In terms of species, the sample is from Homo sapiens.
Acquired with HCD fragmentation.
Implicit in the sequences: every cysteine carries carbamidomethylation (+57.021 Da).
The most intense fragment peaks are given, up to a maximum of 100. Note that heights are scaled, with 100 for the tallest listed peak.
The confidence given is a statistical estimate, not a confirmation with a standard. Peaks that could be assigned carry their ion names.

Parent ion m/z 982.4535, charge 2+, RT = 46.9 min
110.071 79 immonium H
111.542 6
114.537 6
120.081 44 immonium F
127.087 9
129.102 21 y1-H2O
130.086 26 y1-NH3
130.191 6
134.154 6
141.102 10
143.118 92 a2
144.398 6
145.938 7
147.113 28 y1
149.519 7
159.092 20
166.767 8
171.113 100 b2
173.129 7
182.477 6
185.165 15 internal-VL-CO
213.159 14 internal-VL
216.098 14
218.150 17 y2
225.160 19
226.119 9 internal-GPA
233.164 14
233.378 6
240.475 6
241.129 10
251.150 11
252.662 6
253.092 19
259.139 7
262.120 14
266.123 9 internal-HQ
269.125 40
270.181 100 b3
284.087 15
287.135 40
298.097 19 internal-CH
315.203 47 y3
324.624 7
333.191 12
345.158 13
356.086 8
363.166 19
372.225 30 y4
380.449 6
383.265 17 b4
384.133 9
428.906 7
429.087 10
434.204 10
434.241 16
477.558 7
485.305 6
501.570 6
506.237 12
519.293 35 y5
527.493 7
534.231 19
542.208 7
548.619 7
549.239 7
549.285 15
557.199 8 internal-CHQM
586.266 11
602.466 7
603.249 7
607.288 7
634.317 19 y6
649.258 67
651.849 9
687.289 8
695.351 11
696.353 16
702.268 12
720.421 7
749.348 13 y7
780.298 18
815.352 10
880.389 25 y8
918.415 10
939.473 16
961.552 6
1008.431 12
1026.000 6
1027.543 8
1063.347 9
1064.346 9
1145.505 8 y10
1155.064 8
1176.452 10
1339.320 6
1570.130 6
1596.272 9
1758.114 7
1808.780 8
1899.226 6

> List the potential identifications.
AVVLFECHQMDDFGPAK
Estimated probability: 99%

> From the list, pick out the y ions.
y1, y2, y3, y4, y5, y6, y7, y8 and y10.

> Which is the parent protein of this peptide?
Uncharacterized protein KIAA0513 (KIAA0513, O60268), residues 163 to 179.